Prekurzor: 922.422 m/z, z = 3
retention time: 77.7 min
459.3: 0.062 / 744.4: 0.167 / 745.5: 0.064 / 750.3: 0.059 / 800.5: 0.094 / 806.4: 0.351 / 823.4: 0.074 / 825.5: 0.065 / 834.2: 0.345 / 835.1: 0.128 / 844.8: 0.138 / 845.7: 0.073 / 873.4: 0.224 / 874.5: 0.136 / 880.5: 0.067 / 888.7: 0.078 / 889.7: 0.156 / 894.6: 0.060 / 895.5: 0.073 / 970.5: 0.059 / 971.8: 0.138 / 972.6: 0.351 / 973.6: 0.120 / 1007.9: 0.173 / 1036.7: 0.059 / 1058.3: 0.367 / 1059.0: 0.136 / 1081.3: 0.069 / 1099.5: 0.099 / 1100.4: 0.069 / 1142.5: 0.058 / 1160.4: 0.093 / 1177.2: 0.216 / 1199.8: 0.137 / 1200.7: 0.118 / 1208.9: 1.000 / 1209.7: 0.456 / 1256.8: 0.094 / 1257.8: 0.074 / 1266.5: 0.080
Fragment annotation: 459.3: y3 +FHR, 744.4: y6 +GLD, 873.4: y7 +E, 972.6: y8 +V, 1199.8: y10 +NL, 1256.8: y11 +G, 834.2: y15²⁺, 1007.9: y18²⁺ +AFE, 1058.3: y19²⁺ +T, 1160.4: y21²⁺ +GM[Oxidation], 1208.9: y22²⁺ +P, 806.4: y22³⁺, 1266.5: y23²⁺ +D, 844.8: y23³⁺, 823.4: b8, 970.5: b9 +F, 1099.5: b10 +E, 889.7: y16-H2O²⁺, 888.7: b17-H2O²⁺, 745.5: y6 iso1, 874.5: y7 iso1, 973.6: y8 iso1, 1100.4: b10 iso1, 1200.7: y10 iso1, 1257.8: y11 iso1
Best candidate: MCDPGM[Oxidation]TAFEPEALGNLVEGLDFHR, 45%; else MCDP[Oxidation]GMTAFEPEALGNLVEGLDFHR, 35%; else M[Oxidation]CDPGMTAFEPEALGNLVEGLDFHR, 15%
Same sequence; the site is what is uncertain.
Measured neutral mass: 2764.244 Da

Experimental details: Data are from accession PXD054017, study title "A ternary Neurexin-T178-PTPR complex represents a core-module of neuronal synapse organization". Organisms in this study: Mus musculus and Rattus norvegicus. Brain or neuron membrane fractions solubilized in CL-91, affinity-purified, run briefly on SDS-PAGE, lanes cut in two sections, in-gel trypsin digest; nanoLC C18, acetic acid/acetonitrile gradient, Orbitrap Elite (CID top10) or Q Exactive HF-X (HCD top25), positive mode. Conditions of this sample: material: brain membrane fraction; treatment: affinity purification with anti-NRX1-3; method: Orbitrap Elite, CID top10. The peptides come from proteins digested with trypsin. The data were collected using CID fragmentation. Fragment m/z values are accurate only to about 0.5.